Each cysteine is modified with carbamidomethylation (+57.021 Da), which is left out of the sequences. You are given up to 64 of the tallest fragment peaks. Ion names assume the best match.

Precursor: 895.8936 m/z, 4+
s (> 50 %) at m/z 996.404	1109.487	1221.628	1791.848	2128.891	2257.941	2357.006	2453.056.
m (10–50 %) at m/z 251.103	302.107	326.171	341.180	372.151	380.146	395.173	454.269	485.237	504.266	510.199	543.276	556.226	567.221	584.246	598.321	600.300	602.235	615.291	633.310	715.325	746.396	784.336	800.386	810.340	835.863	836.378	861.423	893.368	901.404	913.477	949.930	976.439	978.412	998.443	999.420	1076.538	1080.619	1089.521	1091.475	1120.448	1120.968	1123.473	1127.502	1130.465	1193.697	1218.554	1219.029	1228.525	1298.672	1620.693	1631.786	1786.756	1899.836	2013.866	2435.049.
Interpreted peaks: internal-PVE (326.17); b3-H2O (395.17); y4 (504.27); b4-H2O (510.20); internal-PVEDD (556.23); b5-H2O (567.22); y5-H2O (615.29); y5 (633.31); y6 (746.40); b14²⁺ (784.34); b7-H2O (810.34); y14²⁺ (835.86); y7 (861.42); y15²⁺ (893.37); y16²⁺ (949.93); y8 (976.44); b9-H2O (996.40); y17-H2O²⁺ (998.44); y9 (1089.52); b10-H2O (1109.49); y19-H2O²⁺ (1120.45); y19-NH3²⁺ (1120.97); b20-H2O²⁺ (1123.47); b10 (1127.50); y10 (1218.55); y21-NH3²⁺ (1219.03); y17 (2013.87); y18 (2128.89); y19 (2257.94); y20 (2357.01)
Suggested sequence: EPWDGKDGELPVEDDIDLSDVELDDLEKDEL with a calcium ion in place of two protons (+37.947 Da) (unlocalised) 0.90
Protein's organism: Mus musculus
Neutral mass: 3579.545 Da

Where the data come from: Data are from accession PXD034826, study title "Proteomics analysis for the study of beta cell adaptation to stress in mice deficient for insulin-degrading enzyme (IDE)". Sample species: Mus musculus. The protease here was trypsin. Instrument used: timsTOF. Fragments with a clear isotope pattern were recalculated as singly charged ions.